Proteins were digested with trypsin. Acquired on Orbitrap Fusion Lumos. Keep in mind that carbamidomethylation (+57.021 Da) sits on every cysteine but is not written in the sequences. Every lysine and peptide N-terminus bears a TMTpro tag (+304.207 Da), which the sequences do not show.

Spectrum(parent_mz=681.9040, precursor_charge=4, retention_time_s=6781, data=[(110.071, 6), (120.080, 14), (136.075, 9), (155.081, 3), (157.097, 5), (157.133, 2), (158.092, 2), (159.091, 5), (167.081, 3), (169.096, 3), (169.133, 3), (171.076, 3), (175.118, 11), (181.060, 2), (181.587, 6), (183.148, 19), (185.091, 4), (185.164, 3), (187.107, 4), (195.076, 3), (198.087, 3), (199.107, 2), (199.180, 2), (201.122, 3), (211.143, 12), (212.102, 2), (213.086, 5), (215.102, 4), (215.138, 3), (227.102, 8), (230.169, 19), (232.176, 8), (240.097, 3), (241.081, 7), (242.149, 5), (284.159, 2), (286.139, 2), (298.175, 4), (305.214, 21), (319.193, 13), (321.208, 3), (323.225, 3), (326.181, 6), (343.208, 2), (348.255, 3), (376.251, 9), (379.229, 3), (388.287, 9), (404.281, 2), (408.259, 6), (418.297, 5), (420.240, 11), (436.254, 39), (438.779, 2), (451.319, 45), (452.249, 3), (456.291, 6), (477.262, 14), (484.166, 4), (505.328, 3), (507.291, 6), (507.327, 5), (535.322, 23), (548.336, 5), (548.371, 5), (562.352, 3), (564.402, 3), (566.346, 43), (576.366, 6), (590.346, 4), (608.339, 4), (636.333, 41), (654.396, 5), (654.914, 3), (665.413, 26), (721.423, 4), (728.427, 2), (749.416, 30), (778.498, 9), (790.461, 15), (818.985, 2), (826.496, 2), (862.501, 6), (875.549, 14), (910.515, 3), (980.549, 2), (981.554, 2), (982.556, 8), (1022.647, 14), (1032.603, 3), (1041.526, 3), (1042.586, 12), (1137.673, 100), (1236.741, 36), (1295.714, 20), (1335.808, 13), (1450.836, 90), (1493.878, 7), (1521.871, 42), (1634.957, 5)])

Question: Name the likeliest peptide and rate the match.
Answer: DGLKDVVDALQSPLVDK - 99%

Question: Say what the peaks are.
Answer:
1137.673,b5
1450.836,b8
451.319,y1
566.346,y2
1521.871,b9
1236.741,b6
665.413,y3
305.214,intact tag
183.148,int PL-28
875.549,y5
1022.647,b4
477.262,b2
1335.808,b7
211.143,int PL
420.240,b1
778.498,y4
1493.878,a9
242.149,int LQ
1634.957,b10
548.336,y2-18
157.097,int SP-28
590.346,b3
215.102,int DV
187.107,int DV-28
185.091,int SP
298.175,int SPL
167.081,int SP-18
562.352,a3
286.139,int VDA

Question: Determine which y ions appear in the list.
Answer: y1, y2, y3, y4 and y5.